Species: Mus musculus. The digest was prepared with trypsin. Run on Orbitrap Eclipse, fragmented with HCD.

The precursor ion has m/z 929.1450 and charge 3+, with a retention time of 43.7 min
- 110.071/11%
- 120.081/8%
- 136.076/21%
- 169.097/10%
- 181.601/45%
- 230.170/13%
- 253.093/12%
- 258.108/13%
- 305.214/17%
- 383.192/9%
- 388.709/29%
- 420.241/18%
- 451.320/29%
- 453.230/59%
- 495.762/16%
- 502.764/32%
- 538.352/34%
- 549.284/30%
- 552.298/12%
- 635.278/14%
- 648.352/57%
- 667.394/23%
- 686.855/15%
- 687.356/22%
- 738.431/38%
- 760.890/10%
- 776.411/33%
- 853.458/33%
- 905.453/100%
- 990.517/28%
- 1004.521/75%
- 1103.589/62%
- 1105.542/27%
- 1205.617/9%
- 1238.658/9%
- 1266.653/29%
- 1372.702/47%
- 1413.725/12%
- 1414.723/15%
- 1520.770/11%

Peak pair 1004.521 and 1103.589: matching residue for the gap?
The two peaks differ by 99.068; this matches valine (V), residue mass 99.068.

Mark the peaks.
451.320 is y(1), 538.352 is y(2), 667.394 is y(3), 738.431 is y(4), 853.458 is y(5), 990.517 is y(6), 495.762 is y(6)^2+, 1105.542 is y(7), 1372.702 is y(10), 686.855 is y(10)^2+, 420.241 is b(1), 549.284 is b(2), 648.352 is b(3), 776.411 is b(4), 905.453 is b(5), 1004.521 is b(6), 1103.589 is b(7), 1266.653 is b(8), 1413.725 is b(9), 1238.658 is a(8), 169.097 is int PA, 253.093 is int DH, 258.108 is int QE, 383.192 is int PAVD, 635.278 is int PAVDHD, 110.071 is immonium H, 120.081 is immonium F, 136.076 is immonium Y, 305.214 is whole tag, 687.356 is y(10)^2+ 13C, 1414.723 is b(9) 13C

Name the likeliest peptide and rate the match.
(tmtpro)-DEVQEVVYFPAVDHDAESK(tmtpro)
Reliability: very strong
Lower-ranked matches: none in contention

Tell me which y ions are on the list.
y1, y2, y3, y4, y5, y6, y7 and y10.

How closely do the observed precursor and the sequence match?
Error +1.0 ppm vs. calculated m/z 929.1441.

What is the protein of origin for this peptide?
Secernin-1 (Scrn1, Q9CZC8), residues 33 to 51.